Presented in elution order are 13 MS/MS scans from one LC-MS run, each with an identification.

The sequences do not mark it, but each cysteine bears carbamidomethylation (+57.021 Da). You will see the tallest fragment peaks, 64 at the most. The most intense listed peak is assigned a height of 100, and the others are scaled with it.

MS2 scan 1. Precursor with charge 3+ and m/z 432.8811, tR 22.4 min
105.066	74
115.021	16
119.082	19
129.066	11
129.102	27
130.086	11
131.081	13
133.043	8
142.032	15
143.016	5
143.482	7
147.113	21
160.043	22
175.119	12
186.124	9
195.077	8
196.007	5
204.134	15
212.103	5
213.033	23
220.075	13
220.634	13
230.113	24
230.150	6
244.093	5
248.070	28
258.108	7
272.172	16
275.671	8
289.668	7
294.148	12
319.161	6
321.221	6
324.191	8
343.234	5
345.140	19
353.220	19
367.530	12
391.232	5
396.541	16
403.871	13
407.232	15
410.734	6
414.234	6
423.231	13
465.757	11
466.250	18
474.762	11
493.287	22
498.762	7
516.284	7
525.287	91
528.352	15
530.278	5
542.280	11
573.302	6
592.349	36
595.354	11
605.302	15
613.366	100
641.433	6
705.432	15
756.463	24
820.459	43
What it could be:
1) SCTQDLGKLM[Oxidation]K (99%)
PTMs: oxidation on M10; Precursor error: +0.1 ppm
Interpreted peaks: {"129.102": "y1-H2O+", "130.086": "y1-NH3+", "133.043": "imm C(cam)", "147.113": "y1+", "220.075": "a2+", "230.150": "y2-CH4SO+", "248.070": "b2+", "294.148": "y2+", "321.221": "y6-CH4SO++", "343.234": "y3-CH4SO+", "345.140": "internal TQD", "353.220": "y6++", "403.871": "y10+++", "407.232": "y3+", "410.734": "y7++", "414.234": "internal DLGK", "465.757": "y8-H2O++", "466.250": "y8-NH3++", "474.762": "y8++", "493.287": "y9-CH4SO++", "516.284": "y9-H2O++", "525.287": "y9++", "528.352": "y5-CH4SO+", "573.302": "y10-CH4SO++", "592.349": "y5+", "605.302": "y10++", "641.433": "y6-CH4SO+", "705.432": "y6+", "756.463": "y7-CH4SO+", "820.459": "y7+"}

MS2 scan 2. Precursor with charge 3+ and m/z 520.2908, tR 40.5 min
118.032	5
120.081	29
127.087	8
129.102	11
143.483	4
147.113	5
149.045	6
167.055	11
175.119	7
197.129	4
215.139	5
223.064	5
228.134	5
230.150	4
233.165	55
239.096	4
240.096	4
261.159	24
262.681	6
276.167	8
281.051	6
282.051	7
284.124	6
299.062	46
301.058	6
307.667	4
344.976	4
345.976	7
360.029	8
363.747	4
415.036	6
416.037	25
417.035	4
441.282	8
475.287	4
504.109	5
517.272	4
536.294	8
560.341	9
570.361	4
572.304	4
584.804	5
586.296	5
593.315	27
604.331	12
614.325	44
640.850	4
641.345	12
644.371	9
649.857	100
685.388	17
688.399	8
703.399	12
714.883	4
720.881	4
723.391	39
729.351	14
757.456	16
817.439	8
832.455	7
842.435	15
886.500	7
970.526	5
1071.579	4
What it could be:
1) LFLNTKIDPNQQK (99%)
PTMs: none; Precursor error: -0.6 ppm
Interpreted peaks: {"120.081": "imm F", "129.102": "y1-H2O+", "147.113": "y1+", "228.134": "internal LN", "230.150": "internal TK", "233.165": "a2+", "261.159": "b2+", "307.667": "y5++", "517.272": "y4+", "536.294": "y9++", "572.304": "b5-NH3+", "584.804": "y10-NH3++", "593.315": "y10++", "614.325": "y5+", "640.850": "y11-H2O++", "641.345": "y11-NH3++", "649.857": "y11++", "714.883": "y12-NH3++", "723.391": "y12++", "729.351": "y6+", "842.435": "y7+", "970.526": "y8+", "1071.579": "y9+"}

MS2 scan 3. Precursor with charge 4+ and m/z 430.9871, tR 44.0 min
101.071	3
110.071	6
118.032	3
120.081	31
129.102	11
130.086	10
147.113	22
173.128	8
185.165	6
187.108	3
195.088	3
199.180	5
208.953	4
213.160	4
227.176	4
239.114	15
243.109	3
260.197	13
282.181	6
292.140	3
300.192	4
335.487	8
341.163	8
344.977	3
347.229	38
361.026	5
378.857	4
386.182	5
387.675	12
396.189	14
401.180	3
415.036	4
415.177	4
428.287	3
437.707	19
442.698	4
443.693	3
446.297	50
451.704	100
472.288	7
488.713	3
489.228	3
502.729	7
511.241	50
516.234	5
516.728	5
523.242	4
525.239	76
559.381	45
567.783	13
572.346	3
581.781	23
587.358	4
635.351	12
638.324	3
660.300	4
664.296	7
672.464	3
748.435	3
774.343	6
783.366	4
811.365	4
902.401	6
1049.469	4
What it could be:
1) THFHHNQFIIVSLK (99%)
PTMs: none; Precursor error: -0.9 ppm
Interpreted peaks: {"101.071": "imm Q", "110.071": "imm H", "120.081": "imm F", "129.102": "y1-H2O+", "130.086": "y1-NH3+", "147.113": "y1+", "185.165": "internal IV-CO", "187.108": "internal VS", "199.180": "internal II-CO", "213.160": "internal IV", "227.176": "internal II", "239.114": "b2+", "243.109": "internal NQ", "260.197": "y2+", "282.181": "internal IVS-H2O", "300.192": "internal IVS", "347.229": "y3+", "386.182": "b3+", "387.675": "b6++", "428.287": "y4-H2O+", "442.698": "b7-H2O++", "446.297": "y4+", "451.704": "b7++", "516.234": "b8-H2O++", "516.728": "b8-NH3++", "523.242": "b4+", "525.239": "b8++", "559.381": "y5+", "581.781": "b9++", "638.324": "b10++", "660.300": "b5+", "672.464": "y6+", "774.343": "b6+", "902.401": "b7+", "1049.469": "b8+"}

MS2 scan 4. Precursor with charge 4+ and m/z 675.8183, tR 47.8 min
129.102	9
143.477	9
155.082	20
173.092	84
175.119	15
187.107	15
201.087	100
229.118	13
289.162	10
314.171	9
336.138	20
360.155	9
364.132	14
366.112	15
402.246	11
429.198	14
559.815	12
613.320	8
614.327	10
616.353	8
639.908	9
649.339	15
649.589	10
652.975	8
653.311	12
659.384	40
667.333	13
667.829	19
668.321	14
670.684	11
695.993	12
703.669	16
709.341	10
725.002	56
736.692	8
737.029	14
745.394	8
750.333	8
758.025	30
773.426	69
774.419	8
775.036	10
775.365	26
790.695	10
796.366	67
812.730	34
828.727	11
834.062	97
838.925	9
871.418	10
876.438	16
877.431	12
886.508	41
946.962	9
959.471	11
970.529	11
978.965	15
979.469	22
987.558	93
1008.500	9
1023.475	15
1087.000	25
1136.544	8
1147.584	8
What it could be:
1) AELDVSESELKDM[Oxidation]TIM[Oxidation]MEQGQKR (95%)
PTMs: oxidation on M13 and oxidation on M16; Precursor error: -0.4 ppm
Interpreted peaks: {"173.092": "a2+", "175.119": "y1+", "187.107": "internal VS", "201.087": "b2+", "229.118": "internal LD", "314.171": "b3+", "429.198": "b4+", "616.353": "y5+", "652.975": "y16+++", "653.311": "y16+++ M+1", "695.993": "y17+++", "725.002": "y18+++", "745.394": "y6+", "750.333": "y12++", "758.025": "y19+++", "796.366": "y20+++", "834.062": "y21+++", "876.438": "y7+", "946.962": "y16-CH4SO++", "959.471": "y8-CH4SO+", "978.965": "y16++", "979.469": "y16++ M+1", "1023.475": "y8+", "1087.000": "y18++", "1136.544": "y9+"}

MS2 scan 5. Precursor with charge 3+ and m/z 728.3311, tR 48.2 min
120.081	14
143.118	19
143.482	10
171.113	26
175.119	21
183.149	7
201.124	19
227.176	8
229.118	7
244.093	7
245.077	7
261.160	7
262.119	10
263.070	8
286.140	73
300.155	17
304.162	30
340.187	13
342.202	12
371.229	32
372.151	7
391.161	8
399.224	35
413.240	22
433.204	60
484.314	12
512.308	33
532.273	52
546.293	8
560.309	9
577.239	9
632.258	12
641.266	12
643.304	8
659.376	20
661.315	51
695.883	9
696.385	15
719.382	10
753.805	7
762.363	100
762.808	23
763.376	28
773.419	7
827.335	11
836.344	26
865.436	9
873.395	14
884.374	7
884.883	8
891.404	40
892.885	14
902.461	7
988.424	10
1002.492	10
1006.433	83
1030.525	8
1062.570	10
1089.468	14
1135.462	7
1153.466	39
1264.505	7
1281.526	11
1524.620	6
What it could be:
1) VADILFNEQM[Oxidation]DETEVEER (99%)
PTMs: oxidation on M10; Precursor error: -1.0 ppm
Interpreted peaks: {"120.081": "imm F", "143.118": "a2+", "171.113": "b2+", "175.119": "y1+", "201.124": "internal DI-CO", "227.176": "internal IL", "229.118": "internal DI", "244.093": "internal NE", "245.077": "internal DE", "261.160": "internal LF", "262.119": "internal FN", "263.070": "internal M[Oxidation]D", "286.140": "b3+", "300.155": "internal ADI", "304.162": "y2+", "342.202": "internal DIL", "371.229": "a4+", "372.151": "internal NEQ", "391.161": "internal FNE", "399.224": "b4+", "413.240": "internal ADIL", "433.204": "y3+", "484.314": "a5+", "512.308": "b5+", "532.273": "y4+", "577.239": "y9++", "632.258": "y10-H2O++", "641.266": "y10++", "643.304": "y5-H2O+", "659.376": "b6+", "661.315": "y5+", "753.805": "y12-H2O++", "762.363": "y6+", "762.808": "y12++", "773.419": "b7+", "827.335": "y13-H2O++", "836.344": "y13++", "873.395": "y7-H2O+", "884.374": "y14-NH3++", "884.883": "y14-NH3++ M+1", "891.404": "y7+", "892.885": "y14++", "902.461": "b8+", "988.424": "y8-H2O+", "1006.433": "y8+", "1030.525": "b9+", "1089.468": "y9-CH4SO+", "1135.462": "y9-H2O+", "1153.466": "y9+", "1264.505": "y10-NH3+", "1281.526": "y10+", "1524.620": "y12+"}

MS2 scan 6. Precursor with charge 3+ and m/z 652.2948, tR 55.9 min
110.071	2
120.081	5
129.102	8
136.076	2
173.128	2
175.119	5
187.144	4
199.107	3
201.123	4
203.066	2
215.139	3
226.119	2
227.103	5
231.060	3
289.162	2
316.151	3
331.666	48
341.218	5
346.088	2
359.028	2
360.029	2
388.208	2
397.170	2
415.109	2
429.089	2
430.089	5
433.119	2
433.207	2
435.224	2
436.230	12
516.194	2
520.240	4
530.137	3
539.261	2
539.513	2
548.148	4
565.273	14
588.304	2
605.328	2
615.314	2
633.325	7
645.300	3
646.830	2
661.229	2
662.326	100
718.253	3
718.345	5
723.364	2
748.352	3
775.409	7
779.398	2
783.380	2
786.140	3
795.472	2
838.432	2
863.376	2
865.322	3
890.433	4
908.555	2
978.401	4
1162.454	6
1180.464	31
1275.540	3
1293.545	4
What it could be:
1) LSDFGLDDDSDLPEFNR (99%)
PTMs: none; Precursor error: +1.7 ppm
Interpreted peaks: {"120.081": "imm F", "173.128": "a2+", "175.119": "y1+", "199.107": "internal PE-CO", "201.123": "b2+", "203.066": "internal SD", "227.103": "internal PE", "231.060": "internal DD", "289.162": "y2+", "316.151": "b3+", "331.666": "y5++", "346.088": "internal DDD", "388.208": "y6++", "433.119": "internal DDDS", "433.207": "internal DFGL", "436.230": "y3+", "520.240": "b5+", "565.273": "y4+", "605.328": "a6+", "615.314": "b6-H2O+", "633.325": "b6+", "645.300": "y5-NH3+", "662.326": "y5+", "748.352": "b7+", "775.409": "y6+", "863.376": "b8+", "890.433": "y7+", "978.401": "b9+", "1162.454": "b11-H2O+", "1180.464": "b11+", "1275.540": "b12-H2O+", "1293.545": "b12+"}

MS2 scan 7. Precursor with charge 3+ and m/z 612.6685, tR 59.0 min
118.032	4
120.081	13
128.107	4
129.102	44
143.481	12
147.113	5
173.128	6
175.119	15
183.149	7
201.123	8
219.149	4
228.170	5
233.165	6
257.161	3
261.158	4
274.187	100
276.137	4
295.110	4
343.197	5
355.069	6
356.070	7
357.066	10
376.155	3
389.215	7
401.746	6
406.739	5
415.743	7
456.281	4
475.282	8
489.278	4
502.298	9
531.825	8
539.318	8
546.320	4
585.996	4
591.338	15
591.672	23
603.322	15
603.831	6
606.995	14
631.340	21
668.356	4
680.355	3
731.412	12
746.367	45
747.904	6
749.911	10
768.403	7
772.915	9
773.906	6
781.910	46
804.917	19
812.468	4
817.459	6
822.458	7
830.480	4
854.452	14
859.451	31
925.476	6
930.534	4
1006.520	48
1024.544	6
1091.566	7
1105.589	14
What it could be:
1) KVDLM[Oxidation]KVFLDEIDVR (99%)
PTMs: oxidation on M5; Precursor error: -1.4 ppm
Interpreted peaks: {"120.081": "imm F", "175.119": "y1+", "228.170": "b2+", "233.165": "internal FL-CO", "257.161": "y2-NH3+", "261.158": "internal FL", "274.187": "y2+", "276.137": "internal M[Oxidation]K", "343.197": "b3+", "376.155": "internal DLM[Oxidation]", "389.215": "y3+", "406.739": "b7-H2O++", "415.743": "b7++", "456.281": "b4+", "489.278": "b8++", "502.298": "y4+", "539.318": "b5-CH4SO+", "591.338": "precursor-CH4SO+++", "591.672": "precursor-CH4SO+++ M+1", "603.322": "b5+", "606.995": "precursor-NH3+++", "631.340": "y5+", "731.412": "b6+", "746.367": "y6+", "772.915": "y13-CH4SO++", "781.910": "b13++", "804.917": "y13++", "812.468": "b7-H2O+", "822.458": "y14-CH4SO++", "830.480": "b7+", "854.452": "y14++", "859.451": "y7+", "1006.520": "y8+", "1105.589": "y9+"}

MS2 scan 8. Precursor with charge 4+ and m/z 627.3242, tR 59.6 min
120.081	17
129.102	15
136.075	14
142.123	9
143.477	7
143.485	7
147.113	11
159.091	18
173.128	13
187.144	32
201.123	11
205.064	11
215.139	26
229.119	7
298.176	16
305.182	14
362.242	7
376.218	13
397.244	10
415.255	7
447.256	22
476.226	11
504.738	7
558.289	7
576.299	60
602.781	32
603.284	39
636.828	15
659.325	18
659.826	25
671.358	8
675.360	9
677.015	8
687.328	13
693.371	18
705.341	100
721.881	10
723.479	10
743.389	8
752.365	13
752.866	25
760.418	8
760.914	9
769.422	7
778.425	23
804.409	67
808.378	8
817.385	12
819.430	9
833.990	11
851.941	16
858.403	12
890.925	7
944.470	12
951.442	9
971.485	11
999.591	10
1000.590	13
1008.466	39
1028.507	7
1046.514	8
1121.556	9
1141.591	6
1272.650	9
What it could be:
1) ITTVLNM[Oxidation]KPEEILGM[Oxidation]VEEAAGTK (99%)
PTMs: oxidation on M7 and oxidation on M15; Precursor error: -1.2 ppm
Interpreted peaks: {"129.102": "y1-H2O+", "147.113": "y1+", "173.128": "internal TV-CO", "187.144": "a2+", "201.123": "internal TV", "205.064": "internal GM[Oxidation]", "215.139": "b2+", "229.119": "internal VE", "298.176": "b3-H2O+", "305.182": "y3+", "376.218": "y4+", "397.244": "b4-H2O+", "415.255": "b4+", "447.256": "y5+", "476.226": "y9++", "504.738": "y10++", "558.289": "y6-H2O+", "576.299": "y6+", "636.828": "b11++", "687.328": "y7-H2O+", "693.371": "b12++", "705.341": "y7+", "769.422": "b14-H2O++", "778.425": "b14++", "804.409": "y8+", "851.941": "b15++", "944.470": "y10-CH4SO+", "951.442": "y9+", "1008.466": "y10+", "1046.514": "y19++", "1121.556": "y11+", "1272.650": "b11+"}

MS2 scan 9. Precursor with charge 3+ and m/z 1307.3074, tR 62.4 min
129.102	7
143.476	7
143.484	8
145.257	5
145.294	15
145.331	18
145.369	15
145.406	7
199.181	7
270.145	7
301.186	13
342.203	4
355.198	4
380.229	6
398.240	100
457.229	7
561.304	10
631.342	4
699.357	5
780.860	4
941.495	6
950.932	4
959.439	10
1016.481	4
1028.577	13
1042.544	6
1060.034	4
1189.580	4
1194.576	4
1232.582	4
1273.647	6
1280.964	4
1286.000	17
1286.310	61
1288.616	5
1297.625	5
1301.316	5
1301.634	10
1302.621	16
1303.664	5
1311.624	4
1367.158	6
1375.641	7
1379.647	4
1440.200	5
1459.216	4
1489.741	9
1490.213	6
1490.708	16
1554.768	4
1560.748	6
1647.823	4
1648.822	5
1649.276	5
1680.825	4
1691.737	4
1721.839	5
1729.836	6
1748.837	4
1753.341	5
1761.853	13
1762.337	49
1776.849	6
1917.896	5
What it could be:
1) IIDDLENKTM[Oxidation]ADNAELDIIESAWM[Oxidation]QPEKLYPPGK (99%)
PTMs: oxidation on M10 and oxidation on M24; Precursor error: +2.5 ppm
Interpreted peaks: {"129.102": "y1-H2O+", "199.181": "a2+", "301.186": "y3+", "342.203": "b3+", "355.198": "internal PEK", "380.229": "y4-H2O+", "398.240": "y4+", "457.229": "b4+", "561.304": "y5+", "631.342": "internal PEKLY", "699.357": "b6+", "780.860": "b14++", "941.495": "b8+", "950.932": "b17-NH3++", "959.439": "b17++", "1028.577": "y9+", "1042.544": "b9+", "1189.580": "b10+", "1301.316": "precursor-H2O+++", "1301.634": "precursor-NH3+++", "1303.664": "y11+", "1375.641": "b12+", "1489.741": "y12+", "1490.213": "y26++", "1490.708": "y26++ M+1", "1647.823": "y14+", "1648.822": "y14+ M+1", "1753.341": "b30-NH3++", "1761.853": "b30++", "1776.849": "y15+", "1917.896": "b17+"}

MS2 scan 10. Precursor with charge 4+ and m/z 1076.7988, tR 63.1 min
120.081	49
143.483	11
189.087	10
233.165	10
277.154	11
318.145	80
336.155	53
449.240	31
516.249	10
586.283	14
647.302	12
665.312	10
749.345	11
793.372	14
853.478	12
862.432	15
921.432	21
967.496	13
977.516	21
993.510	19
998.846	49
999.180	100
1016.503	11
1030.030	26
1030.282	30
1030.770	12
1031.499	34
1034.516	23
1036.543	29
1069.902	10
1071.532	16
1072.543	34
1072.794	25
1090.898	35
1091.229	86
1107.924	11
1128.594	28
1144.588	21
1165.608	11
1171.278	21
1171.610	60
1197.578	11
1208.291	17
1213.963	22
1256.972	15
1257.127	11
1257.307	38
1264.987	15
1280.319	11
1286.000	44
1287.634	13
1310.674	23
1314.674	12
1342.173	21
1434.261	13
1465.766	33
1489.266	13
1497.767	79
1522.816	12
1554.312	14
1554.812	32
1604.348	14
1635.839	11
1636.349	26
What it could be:
1) STFLSEQQLYLPTLGIENKPHVAFEM[Oxidation]GLLGNSGM[Oxidation]FFKK (90%)
PTMs: oxidation on M26 and oxidation on M34; Precursor error: -0.8 ppm
Interpreted peaks: {"120.081": "imm F", "189.087": "b2+", "277.154": "internal LY", "318.145": "b3-H2O+", "336.155": "b3+", "449.240": "b4+", "516.249": "y9++", "647.302": "b6-H2O+", "665.312": "b6+", "793.372": "b7+", "921.432": "b8+", "967.496": "y9-CH4SO+", "998.846": "y27+++", "999.180": "y27+++ M+1", "1016.503": "b27+++", "1031.499": "y9+", "1034.516": "b9+", "1036.543": "y28+++", "1071.532": "y19++", "1072.543": "precursor-NH3++++", "1072.794": "precursor-NH3++++ M+1", "1090.898": "y29+++", "1091.229": "y29+++ M+1", "1128.594": "y30+++", "1144.588": "y10+", "1171.278": "y31+++", "1171.610": "y31+++ M+1", "1197.578": "b10+", "1213.963": "y32+++", "1256.972": "y33+++", "1257.127": "y22++", "1257.307": "y33+++ M+1", "1286.000": "y34+++", "1310.674": "b11+", "1314.674": "y12+", "1342.173": "y24++", "1465.766": "y27-CH4SO++", "1489.266": "y27-NH3++", "1497.767": "y27++", "1554.312": "y28++", "1554.812": "y28++ M+1", "1635.839": "y29++", "1636.349": "y29++ M+1"}

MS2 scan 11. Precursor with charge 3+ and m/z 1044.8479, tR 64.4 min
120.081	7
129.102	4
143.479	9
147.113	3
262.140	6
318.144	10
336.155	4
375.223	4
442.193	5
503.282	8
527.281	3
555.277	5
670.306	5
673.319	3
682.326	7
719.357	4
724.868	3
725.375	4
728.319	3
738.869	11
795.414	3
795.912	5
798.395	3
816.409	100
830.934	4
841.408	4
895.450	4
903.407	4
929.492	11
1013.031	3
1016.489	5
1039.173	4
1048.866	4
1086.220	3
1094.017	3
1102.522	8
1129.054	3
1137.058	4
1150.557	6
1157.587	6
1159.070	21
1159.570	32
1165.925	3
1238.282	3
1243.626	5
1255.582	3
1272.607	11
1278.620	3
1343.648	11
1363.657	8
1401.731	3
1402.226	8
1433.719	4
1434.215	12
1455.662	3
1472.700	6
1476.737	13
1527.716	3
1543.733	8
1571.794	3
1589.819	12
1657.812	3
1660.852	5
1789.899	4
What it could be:
1) NNDGLSGFKSITEIIAEADNNIPSEQIDK (99%)
PTMs: none; Precursor error: -1.3 ppm
Interpreted peaks: {"120.081": "imm F", "129.102": "y1-H2O+", "147.113": "y1+", "262.140": "y2+", "375.223": "y3+", "442.193": "internal PSEQ", "503.282": "y4+", "555.277": "internal PSEQI", "670.306": "internal PSEQID", "673.319": "b13-H2O++", "682.326": "b13++", "719.357": "y6+", "738.869": "b14++", "795.414": "b15++", "795.912": "b15++ M+1", "798.395": "y7-H2O+", "816.409": "y7+", "830.934": "b16++", "895.450": "b17++", "929.492": "y8+", "1039.173": "precursor-NH3+++", "1094.017": "b21-NH3++", "1102.522": "b21++", "1150.557": "b22-NH3++", "1157.587": "y10+", "1159.070": "b22++", "1159.570": "b22++ M+1", "1255.582": "y11-NH3+", "1272.607": "y11+", "1343.648": "y12+", "1363.657": "b13+", "1455.662": "y13-NH3+", "1472.700": "y13+", "1476.737": "b14+", "1543.733": "y14+", "1571.794": "b15-H2O+", "1589.819": "b15+", "1660.852": "b16+", "1789.899": "b17+"}

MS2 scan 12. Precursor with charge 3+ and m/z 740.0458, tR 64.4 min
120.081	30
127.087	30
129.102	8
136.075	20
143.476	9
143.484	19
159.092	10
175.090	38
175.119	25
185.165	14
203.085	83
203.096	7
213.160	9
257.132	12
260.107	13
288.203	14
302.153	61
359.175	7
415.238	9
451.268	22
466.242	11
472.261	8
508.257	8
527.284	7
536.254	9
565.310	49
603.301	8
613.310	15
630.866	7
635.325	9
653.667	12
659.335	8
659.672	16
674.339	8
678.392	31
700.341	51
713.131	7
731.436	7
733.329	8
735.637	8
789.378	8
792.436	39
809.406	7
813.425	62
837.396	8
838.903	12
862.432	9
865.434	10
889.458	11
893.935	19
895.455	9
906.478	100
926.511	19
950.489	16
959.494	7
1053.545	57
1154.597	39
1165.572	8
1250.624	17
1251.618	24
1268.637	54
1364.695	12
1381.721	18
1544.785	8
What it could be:
1) AMVIGMAYLNTFNNLNYLR (99%)
PTMs: none; Precursor error: +3.7 ppm
Interpreted peaks: {"120.081": "imm F", "136.075": "imm Y", "175.090": "a2+", "175.119": "y1+", "185.165": "internal VI-CO", "203.085": "b2+", "213.160": "internal VI", "260.107": "internal GMA", "288.203": "y2+", "302.153": "b3+", "415.238": "b4+", "451.268": "y3+", "472.261": "b5+", "565.310": "y4+", "603.301": "b6+", "674.339": "b7+", "678.392": "y5+", "792.436": "y6+", "809.406": "a8+", "837.396": "b8+", "889.458": "y7-NH3+", "893.935": "y15-NH3++", "906.478": "y7+", "950.489": "b9+", "1053.545": "y8+", "1154.597": "y9+", "1165.572": "b11+", "1250.624": "y10-H2O+", "1251.618": "y10-NH3+", "1268.637": "y10+", "1364.695": "y11-NH3+", "1381.721": "y11+", "1544.785": "y12+"}

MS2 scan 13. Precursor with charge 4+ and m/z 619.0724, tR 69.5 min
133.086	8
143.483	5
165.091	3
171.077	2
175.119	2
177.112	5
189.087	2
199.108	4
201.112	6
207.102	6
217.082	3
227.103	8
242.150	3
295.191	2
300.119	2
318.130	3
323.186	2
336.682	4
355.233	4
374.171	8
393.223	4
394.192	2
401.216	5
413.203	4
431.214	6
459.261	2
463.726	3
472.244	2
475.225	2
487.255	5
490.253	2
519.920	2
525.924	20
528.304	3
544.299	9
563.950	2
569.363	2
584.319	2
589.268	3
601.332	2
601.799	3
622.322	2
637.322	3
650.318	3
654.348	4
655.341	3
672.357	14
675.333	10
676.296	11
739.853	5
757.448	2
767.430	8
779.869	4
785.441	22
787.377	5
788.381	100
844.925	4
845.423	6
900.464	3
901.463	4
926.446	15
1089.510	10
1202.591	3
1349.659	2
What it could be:
1) TDTIIQLLPEFLYHLSNGNER (99%)
PTMs: none; Precursor error: -1.8 ppm
Interpreted peaks: {"175.119": "y1+", "189.087": "a2+", "199.108": "internal PE-CO", "217.082": "b2+", "227.103": "internal PE", "242.150": "internal IQ", "300.119": "b3-H2O+", "318.130": "b3+", "355.233": "internal IIQ", "374.171": "internal PEF", "413.203": "b4-H2O+", "431.214": "b4+", "463.726": "y8++", "475.225": "y4+", "487.255": "internal LPEF", "525.924": "y13+++", "544.299": "b5+", "589.268": "y5+", "601.799": "y10++", "650.318": "internal PEFLY", "654.348": "b6-H2O+", "672.357": "b6+", "675.333": "y11++", "676.296": "y6+", "739.853": "y12++", "757.448": "a7+", "767.430": "b7-H2O+", "779.869": "y13-NH3++", "785.441": "b7+", "787.377": "internal PEFLYH", "788.381": "y13++", "844.925": "y14++", "845.423": "y14++ M+1", "901.463": "y15++", "926.446": "y8+", "1089.510": "y9+", "1202.591": "y10+", "1349.659": "y11+"}

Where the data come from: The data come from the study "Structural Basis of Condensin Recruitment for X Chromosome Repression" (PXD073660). Taxon: Caenorhabditis elegans. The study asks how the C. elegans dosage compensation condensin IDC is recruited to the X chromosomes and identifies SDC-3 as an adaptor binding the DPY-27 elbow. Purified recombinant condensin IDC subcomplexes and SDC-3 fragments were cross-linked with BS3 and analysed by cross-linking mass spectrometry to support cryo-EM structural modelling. Recombinant proteins cross-linked with 0.5 mM BS3, cross-linked bands excised from SDS-PAGE, in-gel trypsin digest; Vanquish Neo with 50 cm µPAC Neo column, 60 min gradient; Orbitrap Ascend DDA, stepped HCD. Experimental condition: treatment: BS3 cross-linking; dose: 0.5 mM BS3; extract: in-gel trypsin digest of cross-linked bands. Proteolysis: trypsin. Instrument for these spectra: Orbitrap Ascend.